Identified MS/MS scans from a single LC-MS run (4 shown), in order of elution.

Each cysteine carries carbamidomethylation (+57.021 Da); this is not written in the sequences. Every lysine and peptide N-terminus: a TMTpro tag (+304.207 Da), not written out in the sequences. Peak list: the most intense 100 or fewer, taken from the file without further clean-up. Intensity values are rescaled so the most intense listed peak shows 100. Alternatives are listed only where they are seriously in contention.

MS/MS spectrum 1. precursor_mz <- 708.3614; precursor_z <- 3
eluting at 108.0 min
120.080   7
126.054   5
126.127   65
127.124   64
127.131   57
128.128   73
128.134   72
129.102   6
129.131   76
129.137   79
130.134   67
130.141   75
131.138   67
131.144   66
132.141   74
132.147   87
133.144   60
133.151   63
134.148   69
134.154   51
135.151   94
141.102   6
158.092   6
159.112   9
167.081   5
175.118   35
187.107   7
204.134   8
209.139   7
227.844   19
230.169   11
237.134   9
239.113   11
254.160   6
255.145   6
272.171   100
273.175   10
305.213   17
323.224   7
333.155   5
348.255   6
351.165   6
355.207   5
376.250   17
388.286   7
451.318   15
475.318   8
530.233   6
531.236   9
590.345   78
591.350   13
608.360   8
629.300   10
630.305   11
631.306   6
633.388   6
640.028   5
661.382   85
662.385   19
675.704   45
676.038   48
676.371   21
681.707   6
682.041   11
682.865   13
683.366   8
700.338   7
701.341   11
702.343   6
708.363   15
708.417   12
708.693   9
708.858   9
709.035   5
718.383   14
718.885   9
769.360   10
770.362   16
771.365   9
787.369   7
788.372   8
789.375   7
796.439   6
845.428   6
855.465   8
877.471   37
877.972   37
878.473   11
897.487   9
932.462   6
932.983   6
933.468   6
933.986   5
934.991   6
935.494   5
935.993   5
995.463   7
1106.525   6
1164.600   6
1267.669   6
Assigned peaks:
m/z 175.118: y1 +R
m/z 272.171: y2 +P
m/z 995.463: y8
m/z 376.250: b1 +A
m/z 475.318: b2 +V
m/z 590.345: b3 +D
m/z 661.382: b4 +A
m/z 158.092: y1-17
m/z 254.160: y2-18
m/z 255.145: y2-17
m/z 355.207: y3-98
m/z 608.360: y5-98
m/z 796.439: y7-98
m/z 897.487: y8-98
m/z 1267.669: y12-98
m/z 682.865: y13-98(2+)
m/z 718.383: y14-98(2+)
m/z 877.471: b15-98(2+)
m/z 348.255: a1
m/z 633.388: a4
m/z 675.704: prec-98(3+)
m/z 708.363: prec(3+)
m/z 159.112: internal SV-28
m/z 187.107: internal SV
m/z 305.213: whole tag
m/z 126.127: reporter ion
m/z 127.124: reporter ion
m/z 127.131: reporter ion
m/z 128.128: reporter ion
m/z 128.134: reporter ion
m/z 129.131: reporter ion
m/z 129.137: reporter ion
m/z 130.134: reporter ion
m/z 130.141: reporter ion
m/z 131.138: reporter ion
m/z 131.144: reporter ion
m/z 132.141: reporter ion
m/z 132.147: reporter ion
m/z 133.144: reporter ion
m/z 133.151: reporter ion
m/z 134.148: reporter ion
m/z 134.154: reporter ion
m/z 135.151: reporter ion
m/z 273.175: y2+i
m/z 591.350: b3+i
m/z 662.385: b4+i
m/z 676.038: prec-98(3+)+i
m/z 676.371: prec-98(3+)+2i
m/z 683.366: y13-98(2+)+i
m/z 708.693: prec(3+)+i
m/z 718.885: y14-98(2+)+i
m/z 877.972: b15-98(2+)+i
m/z 878.473: b15-98(2+)+2i
Assignment: AVDAPPSSVTSTPRT(ph)PR
Match confidence: 90%

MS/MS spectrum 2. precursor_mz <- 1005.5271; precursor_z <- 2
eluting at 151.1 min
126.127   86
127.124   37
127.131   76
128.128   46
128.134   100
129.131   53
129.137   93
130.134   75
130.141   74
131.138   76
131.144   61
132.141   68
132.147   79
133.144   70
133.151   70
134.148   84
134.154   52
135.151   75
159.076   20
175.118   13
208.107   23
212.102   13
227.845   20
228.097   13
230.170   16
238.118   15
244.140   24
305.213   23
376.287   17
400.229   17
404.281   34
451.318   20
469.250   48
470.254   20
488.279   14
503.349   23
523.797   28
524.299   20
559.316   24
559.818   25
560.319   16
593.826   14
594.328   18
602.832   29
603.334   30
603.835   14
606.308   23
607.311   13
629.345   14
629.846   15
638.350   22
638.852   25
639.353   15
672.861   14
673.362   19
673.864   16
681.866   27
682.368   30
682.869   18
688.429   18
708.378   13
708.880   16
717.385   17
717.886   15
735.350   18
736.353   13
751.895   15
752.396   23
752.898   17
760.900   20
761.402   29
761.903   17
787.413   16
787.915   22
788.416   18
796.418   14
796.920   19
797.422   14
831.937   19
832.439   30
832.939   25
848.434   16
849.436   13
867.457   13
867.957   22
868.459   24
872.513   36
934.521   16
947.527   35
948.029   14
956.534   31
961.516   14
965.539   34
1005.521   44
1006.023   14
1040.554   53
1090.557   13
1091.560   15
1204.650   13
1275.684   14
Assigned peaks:
m/z 451.318: y1 +K
m/z 1040.554: y6
m/z 404.281: b1 +V
m/z 503.349: b2 +V
m/z 688.429: b4 +GQ
m/z 872.513: b6-98
m/z 376.287: a1
m/z 956.534: prec-98(2+)
m/z 1005.521: prec(2+)
m/z 305.213: whole tag
m/z 126.127: reporter ion
m/z 127.124: reporter ion
m/z 127.131: reporter ion
m/z 128.128: reporter ion
m/z 128.134: reporter ion
m/z 129.131: reporter ion
m/z 129.137: reporter ion
m/z 130.134: reporter ion
m/z 130.141: reporter ion
m/z 131.138: reporter ion
m/z 131.144: reporter ion
m/z 132.141: reporter ion
m/z 132.147: reporter ion
m/z 133.144: reporter ion
m/z 133.151: reporter ion
m/z 134.148: reporter ion
m/z 134.154: reporter ion
m/z 135.151: reporter ion
m/z 1006.023: prec(2+)+i
Assignment: VVGQTT(ph)PESFEK
Match confidence: 99%

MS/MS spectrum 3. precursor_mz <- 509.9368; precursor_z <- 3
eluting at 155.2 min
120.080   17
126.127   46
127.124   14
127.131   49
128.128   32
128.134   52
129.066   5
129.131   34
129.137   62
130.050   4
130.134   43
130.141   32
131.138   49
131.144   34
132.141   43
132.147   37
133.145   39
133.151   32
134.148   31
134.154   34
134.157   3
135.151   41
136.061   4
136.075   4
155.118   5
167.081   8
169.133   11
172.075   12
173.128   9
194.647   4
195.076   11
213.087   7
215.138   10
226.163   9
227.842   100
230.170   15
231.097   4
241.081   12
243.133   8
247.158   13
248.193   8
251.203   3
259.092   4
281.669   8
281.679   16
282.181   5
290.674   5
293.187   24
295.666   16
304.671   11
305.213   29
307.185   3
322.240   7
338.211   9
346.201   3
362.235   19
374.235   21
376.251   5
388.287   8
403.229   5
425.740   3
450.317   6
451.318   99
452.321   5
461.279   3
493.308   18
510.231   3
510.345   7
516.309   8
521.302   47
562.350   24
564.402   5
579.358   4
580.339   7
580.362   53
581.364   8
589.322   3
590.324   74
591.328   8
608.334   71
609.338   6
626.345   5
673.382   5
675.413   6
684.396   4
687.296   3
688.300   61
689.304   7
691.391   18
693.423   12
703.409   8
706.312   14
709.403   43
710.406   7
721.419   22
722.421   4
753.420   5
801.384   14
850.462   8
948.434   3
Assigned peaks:
m/z 451.318: y1 +K
m/z 226.163: y1(2+)
m/z 580.362: y2 +E
m/z 709.403: y3 +E
m/z 706.312: b3 +S(ph)FS
m/z 948.434: b5 +LE
m/z 562.350: y2-18
m/z 281.679: y2-18(2+)
m/z 691.391: y3-18
m/z 346.201: y3-18(2+)
m/z 521.302: b2-98
m/z 608.334: b3-98
m/z 688.300: b3-18
m/z 721.419: b4-98
m/z 801.384: b4-18
m/z 850.462: b5-98
m/z 215.138: internal LE-28
m/z 231.097: internal EE-28
m/z 241.081: internal EE-18
m/z 243.133: internal LE
m/z 259.092: internal EE
m/z 120.080: imm. F
m/z 305.213: whole tag
m/z 126.127: reporter ion
m/z 127.124: reporter ion
m/z 127.131: reporter ion
m/z 128.128: reporter ion
m/z 128.134: reporter ion
m/z 129.131: reporter ion
m/z 129.137: reporter ion
m/z 130.134: reporter ion
m/z 130.141: reporter ion
m/z 131.138: reporter ion
m/z 131.144: reporter ion
m/z 132.141: reporter ion
m/z 132.147: reporter ion
m/z 133.145: reporter ion
m/z 133.151: reporter ion
m/z 134.148: reporter ion
m/z 134.154: reporter ion
m/z 134.157: reporter ion
m/z 135.151: reporter ion
m/z 282.181: y2-18(2+)+i
m/z 452.321: y1+i
m/z 581.364: y2+i
m/z 609.338: b3-98+i
m/z 689.304: b3-18+i
m/z 710.406: y3+i
m/z 722.421: b4-98+i
Assignment: S(ph)FSLEEK
Match confidence: 98%

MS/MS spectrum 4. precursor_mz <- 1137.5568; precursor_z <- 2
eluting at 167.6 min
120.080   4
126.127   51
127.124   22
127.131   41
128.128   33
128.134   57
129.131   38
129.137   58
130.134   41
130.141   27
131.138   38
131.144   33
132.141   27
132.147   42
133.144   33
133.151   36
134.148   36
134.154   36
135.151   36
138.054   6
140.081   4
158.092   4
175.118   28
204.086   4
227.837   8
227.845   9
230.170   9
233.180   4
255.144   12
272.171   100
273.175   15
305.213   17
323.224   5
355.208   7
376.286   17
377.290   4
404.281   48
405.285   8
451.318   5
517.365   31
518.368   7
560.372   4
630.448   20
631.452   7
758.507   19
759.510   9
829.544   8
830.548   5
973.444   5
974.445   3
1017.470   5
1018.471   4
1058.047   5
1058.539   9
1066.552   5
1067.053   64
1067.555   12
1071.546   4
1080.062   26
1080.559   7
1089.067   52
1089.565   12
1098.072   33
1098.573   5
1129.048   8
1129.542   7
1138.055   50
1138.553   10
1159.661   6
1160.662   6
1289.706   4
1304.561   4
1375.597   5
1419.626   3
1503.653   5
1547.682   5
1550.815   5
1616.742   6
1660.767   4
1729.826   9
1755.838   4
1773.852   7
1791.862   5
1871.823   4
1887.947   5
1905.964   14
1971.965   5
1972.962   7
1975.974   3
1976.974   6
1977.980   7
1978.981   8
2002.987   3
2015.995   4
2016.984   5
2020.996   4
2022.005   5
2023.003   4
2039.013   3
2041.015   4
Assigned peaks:
m/z 175.118: y1 +R
m/z 272.171: y2 +P
m/z 404.281: b1 +V
m/z 517.365: b2 +L
m/z 630.448: b3 +L
m/z 758.507: b4 +Q
m/z 829.544: b5 +A
m/z 1159.661: b8 +SQD
m/z 158.092: y1-17
m/z 255.144: y2-17
m/z 355.208: y3-98
m/z 1017.470: y9-98
m/z 376.286: a1
m/z 1129.048: prec-17(2+)
m/z 120.080: imm. F
m/z 305.213: whole tag
m/z 126.127: reporter ion
m/z 127.124: reporter ion
m/z 127.131: reporter ion
m/z 128.128: reporter ion
m/z 128.134: reporter ion
m/z 129.131: reporter ion
m/z 129.137: reporter ion
m/z 130.134: reporter ion
m/z 130.141: reporter ion
m/z 131.138: reporter ion
m/z 131.144: reporter ion
m/z 132.141: reporter ion
m/z 132.147: reporter ion
m/z 133.144: reporter ion
m/z 133.151: reporter ion
m/z 134.148: reporter ion
m/z 134.154: reporter ion
m/z 135.151: reporter ion
m/z 273.175: y2+i
m/z 377.290: a1+i
m/z 405.285: b1+i
m/z 518.368: b2+i
m/z 631.452: b3+i
m/z 759.510: b4+i
m/z 830.548: b5+i
m/z 1018.471: y9-98+i
m/z 1129.542: prec-17(2+)+i
m/z 1160.662: b8+i
Assignment: VLLQASQDENFGNTT(ph)PR
Match confidence: 98%

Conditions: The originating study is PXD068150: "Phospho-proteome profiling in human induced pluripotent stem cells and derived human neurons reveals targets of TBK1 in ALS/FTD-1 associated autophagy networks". The sample originates from Homo sapiens. Cell pellets lysed in guanidine HCl, reduced, alkylated, LysC/trypsin digested, TMTpro 18-plex labelled and pooled; TiO2 phosphopeptide enrichment with flow-through kept; high-pH reversed-phase fractionation; Orbitrap LC-MS/MS with HCD MS2. The sample: method: TMTpro 18-plex, Orbitrap HCD MS2. Digestion protease: trypsin. Acquired with HCD fragmentation.